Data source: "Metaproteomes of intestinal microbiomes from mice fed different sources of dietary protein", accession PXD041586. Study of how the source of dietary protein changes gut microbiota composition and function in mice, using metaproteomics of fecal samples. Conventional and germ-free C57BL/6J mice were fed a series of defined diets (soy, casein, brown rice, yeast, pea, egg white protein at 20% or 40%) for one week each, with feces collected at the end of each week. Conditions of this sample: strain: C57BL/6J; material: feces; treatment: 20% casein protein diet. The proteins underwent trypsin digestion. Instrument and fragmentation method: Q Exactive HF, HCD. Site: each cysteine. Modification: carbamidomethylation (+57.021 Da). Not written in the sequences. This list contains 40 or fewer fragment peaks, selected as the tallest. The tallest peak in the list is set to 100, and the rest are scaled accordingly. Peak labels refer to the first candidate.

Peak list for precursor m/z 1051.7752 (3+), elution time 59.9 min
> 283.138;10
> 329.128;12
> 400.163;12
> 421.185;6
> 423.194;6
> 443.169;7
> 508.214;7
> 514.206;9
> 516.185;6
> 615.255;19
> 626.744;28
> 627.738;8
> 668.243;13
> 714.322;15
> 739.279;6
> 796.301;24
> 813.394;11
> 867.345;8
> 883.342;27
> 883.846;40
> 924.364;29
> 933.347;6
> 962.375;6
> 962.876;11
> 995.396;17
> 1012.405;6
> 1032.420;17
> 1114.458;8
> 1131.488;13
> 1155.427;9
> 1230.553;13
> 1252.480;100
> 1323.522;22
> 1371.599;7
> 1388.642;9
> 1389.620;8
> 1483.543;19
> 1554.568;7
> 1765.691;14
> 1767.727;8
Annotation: 1252.480 y13 | 883.846 y18^2+ isotope | 924.364 y10 | 626.744 y13^2+ | 883.342 y18^2+ | 796.301 y8 | 1323.522 y14 | 1483.543 y15 | 615.255 PCSGNV internal | 995.396 y11 | 1032.420 b10 | 1765.691 y18 | 668.243 y6 | 1131.488 b11 | 1230.553 b12 | 400.163 b4-H2O | 329.128 b3-H2O | 962.876 y20^2+ isotope | 283.138 PNA internal | 514.206 PNACA internal | 1388.642 b14 | 1155.427 y12 | 867.345 y9 | 1114.458 b11-NH3 | 1371.599 b14-NH3 | 508.214 y5 | 1554.568 y16 | 443.169 PNAC internal | 516.185 PCSGN internal | 933.347 b9 | 739.279 y7 | 962.375 y20^2+ | 421.185 y4
Peptide matches:
1. VCSAPCSGNVVVGTPNACAPCAGAGACSGGCK, very strong, 99%
Modifications: only the fixed ones
Precursor error: +0.4 ppm
Cleavages seen: 18 of 31
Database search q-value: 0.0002